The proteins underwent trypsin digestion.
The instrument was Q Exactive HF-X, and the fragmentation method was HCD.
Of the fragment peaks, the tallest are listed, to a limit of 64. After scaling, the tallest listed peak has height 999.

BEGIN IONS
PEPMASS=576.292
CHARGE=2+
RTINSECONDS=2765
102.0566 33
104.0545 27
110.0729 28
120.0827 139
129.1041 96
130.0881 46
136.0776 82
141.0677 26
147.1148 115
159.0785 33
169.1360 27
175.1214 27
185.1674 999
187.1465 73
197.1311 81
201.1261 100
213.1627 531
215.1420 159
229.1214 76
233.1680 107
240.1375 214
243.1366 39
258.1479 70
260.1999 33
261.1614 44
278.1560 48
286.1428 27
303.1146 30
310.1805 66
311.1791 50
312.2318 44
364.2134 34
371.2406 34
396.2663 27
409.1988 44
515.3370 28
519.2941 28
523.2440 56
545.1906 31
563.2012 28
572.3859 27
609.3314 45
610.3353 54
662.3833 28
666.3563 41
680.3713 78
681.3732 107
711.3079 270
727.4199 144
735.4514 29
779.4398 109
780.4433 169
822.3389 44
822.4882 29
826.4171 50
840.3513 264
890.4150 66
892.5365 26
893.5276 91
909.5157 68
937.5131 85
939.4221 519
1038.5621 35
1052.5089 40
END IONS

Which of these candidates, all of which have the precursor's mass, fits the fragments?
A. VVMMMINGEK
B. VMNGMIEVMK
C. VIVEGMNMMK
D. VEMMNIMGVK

The answer is C. Per candidate, the matched b and y ions number 2 for A, 4 for B, 10 for C and 3 for D.

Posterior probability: 0.99
Peak identities:
- Imm-E, 102.0566
- Imm-M, 104.0545
- y1-H2O, 129.1041
- y1-NH3, 130.0881
- y1, 147.1148
- a2, 185.1674
- int VE-CO, 201.1261
- b2, 213.1627
- int VE, 229.1214
- y2, 278.1560
- int VEG, 286.1428
- int GMN, 303.1146
- b3, 312.2318
- y3, 409.1988
- y4, 523.2440
- y6, 711.3079
- y7-H2O, 822.3389
- y7, 840.3513
- y8, 939.4221
- y9, 1052.5089
Probable co-eluting peptide: ITSALFTGDVK (2+), giving b2 215.1420, y6 666.3563, y7 779.4398, y9 937.5131, y10 1038.5621